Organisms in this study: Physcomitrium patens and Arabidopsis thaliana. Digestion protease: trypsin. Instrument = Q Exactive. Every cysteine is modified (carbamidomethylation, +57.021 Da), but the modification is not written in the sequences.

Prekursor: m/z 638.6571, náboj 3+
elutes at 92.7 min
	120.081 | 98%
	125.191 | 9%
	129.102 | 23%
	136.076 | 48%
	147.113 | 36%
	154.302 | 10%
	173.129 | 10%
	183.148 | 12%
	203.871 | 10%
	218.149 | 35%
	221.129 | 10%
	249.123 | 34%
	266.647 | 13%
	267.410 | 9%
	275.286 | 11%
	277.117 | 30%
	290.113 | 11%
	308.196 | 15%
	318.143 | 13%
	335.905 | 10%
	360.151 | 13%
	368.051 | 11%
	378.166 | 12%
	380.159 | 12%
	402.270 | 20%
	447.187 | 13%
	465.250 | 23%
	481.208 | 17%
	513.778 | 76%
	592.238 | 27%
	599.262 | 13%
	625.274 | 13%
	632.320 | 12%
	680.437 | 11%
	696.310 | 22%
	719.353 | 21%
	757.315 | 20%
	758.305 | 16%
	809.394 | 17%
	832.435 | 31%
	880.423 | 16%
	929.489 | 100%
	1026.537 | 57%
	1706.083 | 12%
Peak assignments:
ion	m/z
y1	147.113
y2	218.149
y4	402.270
y6	632.320
y7	719.353
y8	832.435
y9	929.489
y9^2	465.250
y10	1026.537
y10^2	513.778
b2	277.117
b3	378.166
y1-H2O	129.102
b3-H2O	360.151
b6-H2O	757.315
a2	249.123
int(LPP)	308.196
int(PLSDDA)	599.262
immonium F	120.081
immonium Y	136.076
Sequence: FETFSYLPPLSDDAIAK
Match probability: 99%
Chemical formula: C90H132N18O28
Share of listed intensity explained: 69%
Bonds covered: 10 of 16
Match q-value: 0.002
Residues the ladder does not order: F1-E2, F4-L7, A14-I15